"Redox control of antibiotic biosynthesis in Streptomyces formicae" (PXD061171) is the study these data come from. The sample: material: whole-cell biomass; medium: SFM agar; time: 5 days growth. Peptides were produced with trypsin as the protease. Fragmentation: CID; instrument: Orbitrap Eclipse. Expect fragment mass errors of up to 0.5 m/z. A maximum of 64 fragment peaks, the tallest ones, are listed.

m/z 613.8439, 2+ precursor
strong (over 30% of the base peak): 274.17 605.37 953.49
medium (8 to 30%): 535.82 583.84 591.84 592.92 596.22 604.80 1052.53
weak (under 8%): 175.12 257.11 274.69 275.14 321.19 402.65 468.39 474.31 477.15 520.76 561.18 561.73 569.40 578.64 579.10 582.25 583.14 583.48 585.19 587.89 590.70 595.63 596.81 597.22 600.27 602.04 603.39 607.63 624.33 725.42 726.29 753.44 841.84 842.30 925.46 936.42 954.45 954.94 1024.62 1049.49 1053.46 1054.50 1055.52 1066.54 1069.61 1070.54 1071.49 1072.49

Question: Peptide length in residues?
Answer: Residues: 7.

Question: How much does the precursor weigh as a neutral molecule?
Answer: Take the m/z, subtract 1.00728, multiply what remains by 2, and you get 1225.673 Da.

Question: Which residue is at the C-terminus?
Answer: Arginine, R.

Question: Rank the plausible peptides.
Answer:
1) (+304.21)-YREAEVR: 98%

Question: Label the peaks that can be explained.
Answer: {"b5": 953.49, "y2": 274.17, "prec-H2O^2": 604.80, "b6": 1052.53, "a2": 596.22, "b5 13C": 954.45, "y4": 474.31, "b3": 753.44, "a5": 925.46, "b6 13C": 1053.46, "y5": 603.39, "b5-NH3": 936.42, "y2-NH3": 257.11, "a6": 1024.62, "y1": 175.12}

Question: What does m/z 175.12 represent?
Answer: It is y1 at m/z 175.12: the last residue (R), charge 1+.

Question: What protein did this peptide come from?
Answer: Putative DNA-binding protein (KY5_3882c, A0A291QAS1), residues 49 to 55.

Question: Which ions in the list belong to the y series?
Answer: y1, y2, y4 and y5.

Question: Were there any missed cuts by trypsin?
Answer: n = 1; after R2.